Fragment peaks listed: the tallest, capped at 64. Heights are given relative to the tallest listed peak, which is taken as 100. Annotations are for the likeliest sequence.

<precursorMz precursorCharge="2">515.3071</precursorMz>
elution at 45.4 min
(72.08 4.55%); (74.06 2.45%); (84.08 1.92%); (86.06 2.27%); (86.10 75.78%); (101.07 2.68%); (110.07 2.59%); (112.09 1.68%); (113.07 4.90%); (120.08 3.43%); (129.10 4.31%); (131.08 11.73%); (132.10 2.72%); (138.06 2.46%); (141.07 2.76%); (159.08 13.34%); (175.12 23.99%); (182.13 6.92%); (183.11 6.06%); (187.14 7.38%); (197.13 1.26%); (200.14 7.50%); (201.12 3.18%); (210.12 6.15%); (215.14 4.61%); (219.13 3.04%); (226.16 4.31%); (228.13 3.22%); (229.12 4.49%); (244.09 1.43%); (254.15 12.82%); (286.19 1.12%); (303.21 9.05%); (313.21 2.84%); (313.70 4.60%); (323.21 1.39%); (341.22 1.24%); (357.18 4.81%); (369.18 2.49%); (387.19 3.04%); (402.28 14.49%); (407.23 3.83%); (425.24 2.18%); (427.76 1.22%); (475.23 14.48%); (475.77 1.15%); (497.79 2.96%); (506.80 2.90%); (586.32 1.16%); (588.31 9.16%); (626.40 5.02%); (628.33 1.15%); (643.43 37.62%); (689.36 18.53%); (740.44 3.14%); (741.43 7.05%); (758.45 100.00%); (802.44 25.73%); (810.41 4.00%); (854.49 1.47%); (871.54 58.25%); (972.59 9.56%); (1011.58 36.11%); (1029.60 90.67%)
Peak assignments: {"immonium V": 72.08, "immonium T": 74.06, "immonium L/I": 86.10, "immonium Q": 101.07, "immonium R-NH3": 112.09, "a2": 131.08, "b2-H2O": 141.07, "b2": 159.08, "y1": 175.12, "internal-TI-CO": 187.14, "internal-TI-H2O": 197.13, "internal-ID-CO": 201.12, "internal-TI": 215.14, "internal-ID": 229.12, "internal-DQ": 244.09, "b3-H2O": 254.15, "y2-NH3": 286.19, "y2": 303.21, "y5-NH3²⁺": 313.70, "internal-IDQ": 357.18, "b4-H2O": 369.18, "b4": 387.19, "y3": 402.28, "y7-NH3²⁺": 427.76, "parent-NH3²⁺": 506.80, "y5-NH3": 626.40, "b6": 628.33, "y5": 643.43, "y6-H2O": 740.44, "y6-NH3": 741.43, "y6": 758.45, "y7": 871.54, "y8": 972.59}
Potential peptides:
1. GTIDQLVKR (confidence 99%)
PTMs: none
Theoretical neutral mass: 1028.5978 Da
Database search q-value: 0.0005
Protein's organism: Homo sapiens
Residues the ladder does not order: Q5-L6
Further peaks fit a co-eluting peptide: QVITIGNER (2+), giving b2 228.13, b3 341.22, y4 475.23, y5 588.31, y6 689.36, y7 802.44

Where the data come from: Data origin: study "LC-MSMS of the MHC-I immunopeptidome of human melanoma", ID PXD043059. Source organism: Homo sapiens. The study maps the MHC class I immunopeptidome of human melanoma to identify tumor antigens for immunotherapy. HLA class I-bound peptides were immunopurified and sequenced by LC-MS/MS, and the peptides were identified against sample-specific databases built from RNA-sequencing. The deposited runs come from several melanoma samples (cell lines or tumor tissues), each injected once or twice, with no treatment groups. Sample conditions: extract: MHC class I immunoprecipitated peptides. The peptides were measured without protease digestion. Measurements were performed with orbitrap as the instrument.